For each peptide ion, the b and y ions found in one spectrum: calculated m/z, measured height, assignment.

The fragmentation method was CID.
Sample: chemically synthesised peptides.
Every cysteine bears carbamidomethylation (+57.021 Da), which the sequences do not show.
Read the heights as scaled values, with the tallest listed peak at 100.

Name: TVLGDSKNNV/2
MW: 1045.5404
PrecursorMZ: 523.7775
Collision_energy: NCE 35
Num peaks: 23
201.123 37 b2
232.129 2 y2
281.153 1 y5++
314.207 17 b3
338.667 1 y6++
346.172 2 y3
351.195 1 b7++
367.177 1 y7++
371.229 4 b4
408.217 1 b8++
423.719 67 y8++
465.238 24 b9++
473.254 2 y9++
474.267 7 y4
486.256 9 b5
561.299 10 y5
573.288 3 b6
676.326 10 y6
701.383 3 b7
733.348 47 y7
815.426 3 b8
846.432 100 y8
929.469 2 b9

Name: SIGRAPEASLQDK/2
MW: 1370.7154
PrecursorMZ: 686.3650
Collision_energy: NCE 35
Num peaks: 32
201.123 1 b2
258.145 1 b3
262.140 33 y2
331.179 1 y6++
356.193 3 b7++
390.198 15 y3
414.246 31 b4
435.227 4 b9++
444.227 5 y8++
479.746 3 y9++
485.283 28 b5
491.769 4 b10++
503.282 22 y4
555.799 6 b11++
557.796 4 y10++
582.336 6 b6
586.307 42 y11++
590.314 34 y5
613.312 11 b12++
642.849 5 y12++
661.352 60 y6
711.378 79 b7
782.416 63 b8
790.394 3 y7
869.448 51 b9
887.447 52 y8
958.484 34 y9
982.532 98 b10
1110.590 100 b11
1114.585 1 y10
1171.607 13 y11
1225.617 90 b12

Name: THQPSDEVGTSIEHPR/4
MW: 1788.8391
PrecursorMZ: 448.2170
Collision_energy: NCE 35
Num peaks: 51
137.082 1 y3+++
175.119 12 y1
180.096 1 y4+++
184.090 1 b3++
205.119 2 y3++
232.616 1 b4++
239.114 5 b2
269.640 2 y4++
272.172 30 y2
276.132 28 b5++
280.484 1 y7+++
299.491 1 y8+++
326.182 19 y5++
332.514 24 y9+++
333.646 31 b6++
367.172 10 b3
369.698 59 y6++
375.528 14 y10+++
398.167 56 b7++
409.231 34 y3
413.870 18 y11+++
420.222 37 y7++
442.881 1 y12+++
448.733 1 y8++
464.225 1 b4
475.232 4 y13+++
476.212 9 b9++
498.267 100 y9++
506.899 1 b14+++
517.918 2 y14+++
526.736 2 b10++
538.273 35 y4
539.250 9 b15+++
551.257 18 b5
562.788 37 y10++
563.604 7 y15+++
620.302 61 y11++
651.357 13 y5
663.818 1 y12++
666.284 12 b6
691.315 1 b13++
712.344 1 y13++
738.389 16 y6
776.374 1 y14++
795.327 30 b7
808.371 1 b15++
839.437 1 y7
844.903 1 y15++
894.395 1 b8
896.458 1 y8
951.417 1 b9

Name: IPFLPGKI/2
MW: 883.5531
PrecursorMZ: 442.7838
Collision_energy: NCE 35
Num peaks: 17
132.102 1 y1
207.639 1 y4++
211.144 5 b2
260.197 1 y2
317.218 1 y3
337.715 2 y6++
358.213 9 b3
377.237 5 b7++
386.242 100 y7++
414.271 20 y4
471.297 6 b4
527.355 6 y5
568.349 1 b5
625.371 3 b6
674.424 19 y6
753.466 6 b7
771.476 10 y7

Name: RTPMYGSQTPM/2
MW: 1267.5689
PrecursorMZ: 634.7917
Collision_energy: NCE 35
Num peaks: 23
247.111 54 y2
258.156 4 b2
325.160 1 b5++
348.159 11 y3
355.209 1 b3
397.187 1 b7++
461.216 1 b8++
476.217 2 y4
486.249 13 b4
511.740 24 b9++
560.266 11 b10++
563.249 5 y5
620.271 10 y6
649.313 12 b5
706.334 4 b6
783.334 8 y7
793.366 5 b7
914.375 1 y8
921.425 21 b8
1011.427 7 y9
1022.472 100 b9
1112.475 1 y10
1119.525 1 b10